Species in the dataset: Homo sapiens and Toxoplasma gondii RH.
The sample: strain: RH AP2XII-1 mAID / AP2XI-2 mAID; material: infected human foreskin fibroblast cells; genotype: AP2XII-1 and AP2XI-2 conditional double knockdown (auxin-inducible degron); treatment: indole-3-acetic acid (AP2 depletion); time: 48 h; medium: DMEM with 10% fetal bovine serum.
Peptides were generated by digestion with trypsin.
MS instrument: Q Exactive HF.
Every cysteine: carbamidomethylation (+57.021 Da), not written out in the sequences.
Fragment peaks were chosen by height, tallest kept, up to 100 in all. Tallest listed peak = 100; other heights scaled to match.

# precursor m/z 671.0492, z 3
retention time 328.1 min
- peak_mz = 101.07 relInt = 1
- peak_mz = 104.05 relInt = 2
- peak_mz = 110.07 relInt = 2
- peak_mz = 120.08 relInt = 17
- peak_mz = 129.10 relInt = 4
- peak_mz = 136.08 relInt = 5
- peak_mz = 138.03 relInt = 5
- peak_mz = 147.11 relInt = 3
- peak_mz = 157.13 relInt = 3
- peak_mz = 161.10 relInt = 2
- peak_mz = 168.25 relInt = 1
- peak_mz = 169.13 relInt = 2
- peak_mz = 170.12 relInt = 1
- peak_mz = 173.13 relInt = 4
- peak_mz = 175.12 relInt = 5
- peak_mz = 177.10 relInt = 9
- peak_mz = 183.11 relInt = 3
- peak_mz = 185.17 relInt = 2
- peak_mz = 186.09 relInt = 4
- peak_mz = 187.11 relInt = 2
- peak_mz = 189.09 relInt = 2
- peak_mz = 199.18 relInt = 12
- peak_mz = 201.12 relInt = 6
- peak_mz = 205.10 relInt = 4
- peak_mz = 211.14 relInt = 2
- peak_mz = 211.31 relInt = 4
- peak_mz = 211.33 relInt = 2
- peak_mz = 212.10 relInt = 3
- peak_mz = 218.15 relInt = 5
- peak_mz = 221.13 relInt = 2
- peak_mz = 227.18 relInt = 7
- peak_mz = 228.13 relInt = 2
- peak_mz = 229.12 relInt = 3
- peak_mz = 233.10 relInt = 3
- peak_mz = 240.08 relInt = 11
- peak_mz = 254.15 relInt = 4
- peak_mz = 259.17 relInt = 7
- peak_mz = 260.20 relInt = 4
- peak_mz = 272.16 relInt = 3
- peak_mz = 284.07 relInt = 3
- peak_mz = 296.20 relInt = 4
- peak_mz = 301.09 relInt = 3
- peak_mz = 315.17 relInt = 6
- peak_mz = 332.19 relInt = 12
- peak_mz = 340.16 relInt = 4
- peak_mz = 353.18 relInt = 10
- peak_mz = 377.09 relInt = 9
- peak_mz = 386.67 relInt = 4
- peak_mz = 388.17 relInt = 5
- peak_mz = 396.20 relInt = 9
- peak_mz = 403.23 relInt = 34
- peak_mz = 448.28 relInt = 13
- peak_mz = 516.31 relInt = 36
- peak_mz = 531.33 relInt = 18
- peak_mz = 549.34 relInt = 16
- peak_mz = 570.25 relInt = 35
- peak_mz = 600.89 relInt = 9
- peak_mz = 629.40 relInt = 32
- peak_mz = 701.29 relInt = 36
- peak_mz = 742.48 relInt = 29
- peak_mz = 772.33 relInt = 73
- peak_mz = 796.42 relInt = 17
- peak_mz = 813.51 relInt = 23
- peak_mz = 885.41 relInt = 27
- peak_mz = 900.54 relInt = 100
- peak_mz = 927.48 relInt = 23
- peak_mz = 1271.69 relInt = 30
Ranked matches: {"LLPGGGATEMAISALLLANAK": "99%"}
Modifications: none | Elemental formula: C89H155N23O27S | Precursor mass error: +3.7 ppm | Bonds covered: 11 of 20 | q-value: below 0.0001 | Protein: T-complex protein 1 subunit gamma (BN1205_043850, B9Q045) | Protein positions: 410-430 | Organism: Toxoplasma gondii
Fragment annotation: 104.05 = imm(M) | 129.10 = y1-18 | 147.11 = y1 | 186.09 = internal-AN | 199.18 = a2 | 201.12 = y2-17 | 211.14 = internal-LP | 212.10 = internal-PGG | 218.15 = y2 | 227.18 = b2 | 254.15 = internal-AIS-18 | 272.16 = internal-AIS | 315.17 = y3-17 | 332.19 = y3 | 340.16 = internal-PGGGA | 403.23 = y4 | 516.31 = y5 | 629.40 = y6 | 742.48 = y7 | 796.42 = b9 | 813.51 = y8 | 900.54 = y9